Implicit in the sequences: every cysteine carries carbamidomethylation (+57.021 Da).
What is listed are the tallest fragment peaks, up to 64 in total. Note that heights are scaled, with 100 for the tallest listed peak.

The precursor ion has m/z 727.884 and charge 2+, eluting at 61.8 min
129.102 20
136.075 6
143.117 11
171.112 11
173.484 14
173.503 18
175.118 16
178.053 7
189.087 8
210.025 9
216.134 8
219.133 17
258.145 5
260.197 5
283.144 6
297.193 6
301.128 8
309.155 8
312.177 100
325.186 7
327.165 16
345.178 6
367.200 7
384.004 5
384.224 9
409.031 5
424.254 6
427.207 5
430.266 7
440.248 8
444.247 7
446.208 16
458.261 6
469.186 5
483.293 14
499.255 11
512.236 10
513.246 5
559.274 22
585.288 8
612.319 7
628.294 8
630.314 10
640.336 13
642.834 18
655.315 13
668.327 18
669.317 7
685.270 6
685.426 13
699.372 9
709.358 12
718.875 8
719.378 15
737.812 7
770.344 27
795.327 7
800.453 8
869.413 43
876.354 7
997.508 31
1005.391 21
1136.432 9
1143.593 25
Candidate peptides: {"GISSLKVDVEDHR": "very strong"}
Modifications: none
Bonds covered: 11 of 12
Measured neutral mass: 1453.753 Da
Fragment annotation: 143.12 a(2), 171.11 b(2), 175.12 y(1), 258.15 b(3), 312.18 y(2), 327.17 b(4)-H2O, 345.18 b(4), 427.21 y(3), 430.27 a(5), 440.25 b(5)-H2O, 458.26 b(5), 499.26 y(8)^2, 642.83 y(11)^2, 655.32 y(5), 685.43 b(7), 699.37 y(12)^2, 718.88 prec-H2O^2, 719.38 prec-NH3^2, 770.34 y(6), 800.45 b(8), 869.41 y(7), 997.51 y(8), 1143.59 b(11)

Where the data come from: The sample was obtained from Mus musculus. enzyme=trypsin. Tandem mass spectra were obtained on Orbitrap Fusion Lumos by means of HCD fragmentation.